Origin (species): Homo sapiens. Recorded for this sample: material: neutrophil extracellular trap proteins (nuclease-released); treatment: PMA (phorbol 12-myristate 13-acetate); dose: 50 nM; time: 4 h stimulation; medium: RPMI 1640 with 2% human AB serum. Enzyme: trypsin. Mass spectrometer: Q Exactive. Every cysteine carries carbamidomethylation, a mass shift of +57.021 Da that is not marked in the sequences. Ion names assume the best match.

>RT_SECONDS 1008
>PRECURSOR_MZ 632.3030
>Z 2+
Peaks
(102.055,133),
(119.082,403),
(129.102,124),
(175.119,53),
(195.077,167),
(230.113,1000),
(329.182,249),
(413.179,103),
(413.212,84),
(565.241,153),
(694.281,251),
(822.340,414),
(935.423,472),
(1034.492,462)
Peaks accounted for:
175.119	y1
565.241	y4
694.281	y5
822.340	y6
935.423	y7
1034.492	y8
230.113	b2
329.182	b3
102.055	immonium E
Likeliest peptide: TQVIQETCER
Confidence in the match: 99%
Precursor error: -0.8 ppm | Share of listed intensity explained: 78% | Cleavages seen: 6 of 9 | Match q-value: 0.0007 | Source protein: C-X-C chemokine receptor type 2 (CXCR2, P25025) | Measured neutral mass: 1262.591 Da | Residues the ladder does not order: T1-Q2, T7-E9